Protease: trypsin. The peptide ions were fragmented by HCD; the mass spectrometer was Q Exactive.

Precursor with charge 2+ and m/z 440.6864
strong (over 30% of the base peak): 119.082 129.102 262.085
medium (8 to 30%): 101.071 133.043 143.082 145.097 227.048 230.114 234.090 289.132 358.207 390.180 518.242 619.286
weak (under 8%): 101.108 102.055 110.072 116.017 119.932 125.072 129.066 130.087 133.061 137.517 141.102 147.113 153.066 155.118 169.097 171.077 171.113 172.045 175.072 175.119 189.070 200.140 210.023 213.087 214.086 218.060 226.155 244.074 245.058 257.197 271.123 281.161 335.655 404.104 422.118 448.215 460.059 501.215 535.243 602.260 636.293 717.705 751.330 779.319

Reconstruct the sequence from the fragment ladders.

From precursor m/z 440.6864 and charge 2+, the neutral mass comes to 879.358 Da.

y series | from C-terminus | start H2O + H+ (19.018):
y1 133.061: +114.043 = N
y2 230.114: +97.053 = P
y3 358.207: +128.093 = K
y4 518.242: +160.035 = C(+57.02)
y5 619.286: +101.044 = T
y6 779.319: +160.033 = C(+57.02)
From the last y ion to the whole peptide (MH+): 101.05 = T

Spectrum assigned to TC[+57.0215]TC[+57.0215]KPN (calc. 879.358 Da).

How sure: near certain
Explained peaks: y1 (133.061) | y2 (230.114) | y3 (358.207) | y4 (518.242) | y5 (619.286) | y6 (779.319) | b2 (262.085) | y2-NH3 (213.087) | y4-NH3 (501.215) | y5-NH3 (602.260) | b2-H2O (244.074) | a2 (234.090) | internal TC[+57.0215]K (390.180) | internal C[+57.0215]TC[+57.0215]-H2O (404.104) | internal C[+57.0215]TC[+57.0215] (422.118) | imm K (101.108) | imm C(cam) (133.043)